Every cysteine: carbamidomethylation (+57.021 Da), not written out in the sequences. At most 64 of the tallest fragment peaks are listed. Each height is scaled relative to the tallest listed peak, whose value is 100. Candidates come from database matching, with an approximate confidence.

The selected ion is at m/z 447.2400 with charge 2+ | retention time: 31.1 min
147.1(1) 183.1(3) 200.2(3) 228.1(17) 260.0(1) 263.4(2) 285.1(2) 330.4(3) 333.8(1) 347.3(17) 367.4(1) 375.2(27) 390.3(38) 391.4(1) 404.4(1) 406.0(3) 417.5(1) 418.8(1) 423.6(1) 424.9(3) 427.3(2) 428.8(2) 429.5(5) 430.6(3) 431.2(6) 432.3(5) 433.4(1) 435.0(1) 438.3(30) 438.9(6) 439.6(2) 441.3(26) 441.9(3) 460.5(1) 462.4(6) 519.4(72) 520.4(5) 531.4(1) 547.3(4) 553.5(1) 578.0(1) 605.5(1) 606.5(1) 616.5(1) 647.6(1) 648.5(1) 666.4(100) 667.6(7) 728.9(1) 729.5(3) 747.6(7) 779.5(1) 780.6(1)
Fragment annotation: 347.3 = y3 | 462.4 = y4 | 519.4 = y5 | 666.4 = y6 | 390.3 = y7++ | 228.1 = b3 | 375.2 = b4 | 432.3 = b5 | 547.3 = b6 | 747.6 = b8 | 330.4 = y3-NH3 | 729.5 = b8-H2O | 200.2 = a3 | 438.3 = precursor-H2O++ | 433.4 = b5 M+1 | 520.4 = y5 M+1 | 667.6 = y6 M+1
Shortlist:
- GGLFGDSIK - 99%
Molecular formula: C40H64N10O13; Calculated mass: 892.4654 Da; Share of listed intensity explained: 79%; Bonds covered: 6 of 8; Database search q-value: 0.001; Measured neutral mass: 892.465 Da; Residues the ladder does not order: S7-I8

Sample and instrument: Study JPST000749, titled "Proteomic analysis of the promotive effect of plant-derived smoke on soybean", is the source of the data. Proteolysis was carried out with trypsin. Spectra from LTQ Orbitrap. Low-resolution MS/MS; allow 0.5 m/z on fragment masses.